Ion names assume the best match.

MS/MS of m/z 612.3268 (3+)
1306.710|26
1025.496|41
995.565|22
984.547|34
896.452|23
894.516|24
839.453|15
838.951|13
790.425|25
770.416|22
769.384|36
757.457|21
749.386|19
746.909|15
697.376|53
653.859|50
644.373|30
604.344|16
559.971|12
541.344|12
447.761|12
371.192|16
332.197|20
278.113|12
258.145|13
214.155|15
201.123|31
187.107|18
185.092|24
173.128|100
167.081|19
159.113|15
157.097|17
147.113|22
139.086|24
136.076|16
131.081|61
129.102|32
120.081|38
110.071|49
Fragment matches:
110.071  imm H
129.102  y(1)-H2O
131.081  a(1)
147.113  y(1)
157.097  int(PS-CO)
159.113  int(SV-CO)
167.081  int(PS-H2O)
173.128  int(VT-CO)
185.092  int(PS)
187.107  int(SV)
201.123  int(VT)
258.145  y(2)-NH3
371.192  int(PSVS)
447.761  y(7)^2
644.373  y(5)
653.859  y(11)^2
697.376  y(12)^2
746.909  y(13)^2
757.457  y(6)
790.425  y(14)^2
838.951  y(15)^2
839.453  y(15)^2 iso1
894.516  y(7)
995.565  y(8)
1306.710  y(11)
Rank 1: (cam)-TPSVSPDVTHLLQQQK [0.85]; or other [0.15]
Molecular formula: C79H131N23O27 | Theoretical neutral mass: 1833.9585 Da | Error: +0.1 ppm | Share of listed intensity explained: 68% | Bond coverage: 10 of 15 | Taxon: Bos taurus | Order not shown by the fragments: P6-V8, L12-Q15

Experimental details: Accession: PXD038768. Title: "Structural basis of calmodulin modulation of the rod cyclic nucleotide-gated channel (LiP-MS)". The sample derives from Bos taurus. Conditions of this sample: material: rod outer segment membranes. Digestion of the proteins employed trypsin. For these measurements the instrument was Orbitrap Exploris 480 and fragmentation was done by HCD.